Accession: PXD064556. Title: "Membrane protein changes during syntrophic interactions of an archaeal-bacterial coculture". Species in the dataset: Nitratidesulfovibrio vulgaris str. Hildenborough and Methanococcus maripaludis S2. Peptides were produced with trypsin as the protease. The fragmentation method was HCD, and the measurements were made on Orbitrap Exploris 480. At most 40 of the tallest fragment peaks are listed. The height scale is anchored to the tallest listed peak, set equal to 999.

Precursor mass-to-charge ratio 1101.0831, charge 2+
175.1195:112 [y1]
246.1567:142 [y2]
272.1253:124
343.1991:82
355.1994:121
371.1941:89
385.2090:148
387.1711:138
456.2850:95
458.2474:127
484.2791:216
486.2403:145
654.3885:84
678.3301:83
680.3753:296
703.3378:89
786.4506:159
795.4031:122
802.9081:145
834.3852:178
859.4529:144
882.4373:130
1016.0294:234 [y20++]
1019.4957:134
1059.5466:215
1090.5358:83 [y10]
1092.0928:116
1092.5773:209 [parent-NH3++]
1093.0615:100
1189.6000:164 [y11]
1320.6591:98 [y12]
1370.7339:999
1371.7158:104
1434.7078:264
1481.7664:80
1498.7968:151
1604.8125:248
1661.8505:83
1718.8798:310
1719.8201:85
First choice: GLPLTGAGTLMVQGDLKGMDAR (0.90)
Modifications: none | Elemental formula: C93H161N27O30S2 | Precursor mass error: +7.8 ppm | Taxon: Nitratidesulfovibrio vulgaris | Measured neutral mass: 2200.152 Da